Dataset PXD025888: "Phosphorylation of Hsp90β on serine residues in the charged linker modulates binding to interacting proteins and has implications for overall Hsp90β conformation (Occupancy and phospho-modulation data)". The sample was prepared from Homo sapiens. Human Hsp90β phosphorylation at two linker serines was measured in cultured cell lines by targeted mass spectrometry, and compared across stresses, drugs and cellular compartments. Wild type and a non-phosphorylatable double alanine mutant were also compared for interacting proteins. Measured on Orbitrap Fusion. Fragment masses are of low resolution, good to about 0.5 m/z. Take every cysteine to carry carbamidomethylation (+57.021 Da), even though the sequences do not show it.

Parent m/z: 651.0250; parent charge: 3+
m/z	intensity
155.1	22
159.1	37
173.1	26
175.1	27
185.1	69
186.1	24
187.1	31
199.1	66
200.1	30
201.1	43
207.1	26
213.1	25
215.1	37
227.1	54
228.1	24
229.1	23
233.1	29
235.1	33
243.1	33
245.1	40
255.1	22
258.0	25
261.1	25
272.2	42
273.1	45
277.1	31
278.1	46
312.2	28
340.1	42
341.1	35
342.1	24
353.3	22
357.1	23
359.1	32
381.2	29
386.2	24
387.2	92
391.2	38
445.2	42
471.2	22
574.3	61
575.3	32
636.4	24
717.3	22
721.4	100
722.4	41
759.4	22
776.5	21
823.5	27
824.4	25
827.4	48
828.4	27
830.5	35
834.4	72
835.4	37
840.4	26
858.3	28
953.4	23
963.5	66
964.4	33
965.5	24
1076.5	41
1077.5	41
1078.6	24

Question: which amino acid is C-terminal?
Arginine, i.e. R.

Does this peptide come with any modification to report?
Yes, the peptide has a heavy SILAC label on R16.

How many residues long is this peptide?
It contains 16 residues.

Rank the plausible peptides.
YNLLNSAVIELFEFIR[+10.0083] (high)

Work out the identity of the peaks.
ion	m/z
y1	185.1
b2-NH3	261.1
b2	278.1
b6++	353.3
b3	391.2
y3	445.2
y4	574.3
y5	721.4
y5 isotope	722.4
b7-NH3	759.4
b7	776.5
b14++	827.4
y6	834.4
y6 isotope	835.4
y7	963.5
y7 isotope	964.4
y8	1076.5